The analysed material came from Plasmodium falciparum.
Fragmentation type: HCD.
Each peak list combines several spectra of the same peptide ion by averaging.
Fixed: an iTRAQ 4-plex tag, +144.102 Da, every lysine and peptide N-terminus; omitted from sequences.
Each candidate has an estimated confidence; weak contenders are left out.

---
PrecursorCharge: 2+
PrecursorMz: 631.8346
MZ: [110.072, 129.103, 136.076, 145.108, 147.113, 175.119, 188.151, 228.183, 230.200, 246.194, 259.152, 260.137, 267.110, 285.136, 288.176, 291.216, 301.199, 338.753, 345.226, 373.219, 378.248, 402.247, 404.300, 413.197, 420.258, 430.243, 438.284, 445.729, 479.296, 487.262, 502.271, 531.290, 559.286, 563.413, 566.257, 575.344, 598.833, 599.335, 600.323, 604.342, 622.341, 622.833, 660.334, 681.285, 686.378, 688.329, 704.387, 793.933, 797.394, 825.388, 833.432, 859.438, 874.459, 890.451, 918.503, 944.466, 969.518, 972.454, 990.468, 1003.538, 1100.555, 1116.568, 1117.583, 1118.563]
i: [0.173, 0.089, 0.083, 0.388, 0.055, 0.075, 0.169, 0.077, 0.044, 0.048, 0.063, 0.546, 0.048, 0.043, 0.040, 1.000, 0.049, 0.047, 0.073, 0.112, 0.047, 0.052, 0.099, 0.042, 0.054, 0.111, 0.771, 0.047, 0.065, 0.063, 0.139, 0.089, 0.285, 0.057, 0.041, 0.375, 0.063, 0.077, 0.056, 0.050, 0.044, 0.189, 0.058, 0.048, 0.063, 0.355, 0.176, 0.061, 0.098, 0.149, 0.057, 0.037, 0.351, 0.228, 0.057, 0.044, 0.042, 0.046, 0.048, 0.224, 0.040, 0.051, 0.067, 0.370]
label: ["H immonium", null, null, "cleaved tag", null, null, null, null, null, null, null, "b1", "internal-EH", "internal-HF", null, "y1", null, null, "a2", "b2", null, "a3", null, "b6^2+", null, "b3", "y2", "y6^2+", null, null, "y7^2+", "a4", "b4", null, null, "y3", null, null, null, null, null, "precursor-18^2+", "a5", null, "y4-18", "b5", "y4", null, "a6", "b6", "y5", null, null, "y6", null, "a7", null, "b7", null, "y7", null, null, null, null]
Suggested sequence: DLGEEHFK [0.99]
Molecular formula: C51[13C]6H87N13[15N]2O17; Monoisotopic mass: 1261.6546 Da; Bonds covered: 7 of 7